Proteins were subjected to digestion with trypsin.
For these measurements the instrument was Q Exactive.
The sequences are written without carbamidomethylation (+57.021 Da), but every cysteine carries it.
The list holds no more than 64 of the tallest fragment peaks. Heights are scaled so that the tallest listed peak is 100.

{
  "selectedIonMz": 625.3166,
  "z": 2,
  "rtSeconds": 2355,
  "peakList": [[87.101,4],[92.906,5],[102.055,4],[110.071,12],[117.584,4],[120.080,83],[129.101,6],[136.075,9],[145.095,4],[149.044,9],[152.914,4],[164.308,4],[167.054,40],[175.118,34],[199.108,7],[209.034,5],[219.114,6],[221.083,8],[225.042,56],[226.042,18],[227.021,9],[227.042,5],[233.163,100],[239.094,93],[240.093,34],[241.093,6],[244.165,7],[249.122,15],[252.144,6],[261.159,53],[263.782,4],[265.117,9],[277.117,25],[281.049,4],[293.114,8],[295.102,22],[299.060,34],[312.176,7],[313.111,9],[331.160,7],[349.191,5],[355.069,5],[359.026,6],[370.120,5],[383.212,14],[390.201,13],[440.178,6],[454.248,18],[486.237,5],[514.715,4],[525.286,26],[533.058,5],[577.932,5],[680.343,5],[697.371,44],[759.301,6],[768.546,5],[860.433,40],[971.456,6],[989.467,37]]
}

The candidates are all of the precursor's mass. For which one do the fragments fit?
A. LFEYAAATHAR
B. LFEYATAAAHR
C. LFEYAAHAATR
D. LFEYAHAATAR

LFEYATAAAHR, labeled B. b and y ions that find a matching peak: 8 for A, 11 for B, 7 for C and 7 for D.

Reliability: 0.99
Ion assignments: a2 233.163, imm F 120.080, b2 261.159, y7 697.371, y8 860.433, y9 989.467, y1 175.118, y5 525.286, FE internal 277.117, y4 454.248, FE-CO internal 249.122, y3 383.212, b3 390.201, imm H 110.071, EY-CO internal 265.117, imm Y 136.075, EY internal 293.114, y2 312.176, FEY internal 440.178, y9-H2O 971.456, y9-H2O^2 486.237, y7-NH3 680.343, y7^2 349.191, imm E 102.055